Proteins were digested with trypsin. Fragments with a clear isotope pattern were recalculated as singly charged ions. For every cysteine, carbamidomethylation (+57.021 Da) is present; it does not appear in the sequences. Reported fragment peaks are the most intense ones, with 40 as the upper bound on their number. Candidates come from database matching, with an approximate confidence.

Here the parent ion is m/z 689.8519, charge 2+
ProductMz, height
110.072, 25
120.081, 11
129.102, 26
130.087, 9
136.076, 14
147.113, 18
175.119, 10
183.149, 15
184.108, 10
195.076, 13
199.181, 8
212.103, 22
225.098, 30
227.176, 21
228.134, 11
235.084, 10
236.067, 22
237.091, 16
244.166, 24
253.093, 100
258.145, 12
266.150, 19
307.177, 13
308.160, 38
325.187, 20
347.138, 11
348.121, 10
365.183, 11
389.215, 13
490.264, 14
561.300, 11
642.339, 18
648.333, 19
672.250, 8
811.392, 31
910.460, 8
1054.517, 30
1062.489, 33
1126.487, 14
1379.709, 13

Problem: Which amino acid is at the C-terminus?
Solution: Lysine, K.

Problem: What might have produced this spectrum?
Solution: NPLGSVYSATNQK, firm, 99%

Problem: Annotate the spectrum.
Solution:
* 129.10 = y(1)-H2O
* 130.09 = y(1)-NH3
* 136.08 = imm. Y
* 147.11 = y(1)
* 184.11 = a(2)
* 195.08 = b(2)-NH3
* 212.10 = b(2)
* 258.15 = y(2)-NH3
* 307.18 = b(3)-H2O
* 308.16 = b(3)-NH3
* 325.19 = b(3)
* 365.18 = b(4)-NH3
* 389.22 = y(3)
* 490.26 = y(4)
* 561.30 = y(5)
* 648.33 = y(6)
* 811.39 = y(7)
* 910.46 = y(8)
* 1054.52 = y(10)

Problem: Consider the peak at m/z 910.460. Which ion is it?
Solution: The annotation at m/z 910.460 is y(8), which stands for the last 8 residues (VYSATNQK), charge 1+.

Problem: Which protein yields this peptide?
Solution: CDGSH iron-sulfur domain-containing protein 3, mitochondrial (LOC118263111, A0A9R0EFU8, Spodoptera frugiperda), residues 32 to 44.

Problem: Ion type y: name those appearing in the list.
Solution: y1, y3, y4, y5, y6, y7, y8 and y10.

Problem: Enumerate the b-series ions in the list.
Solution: b2 and b3.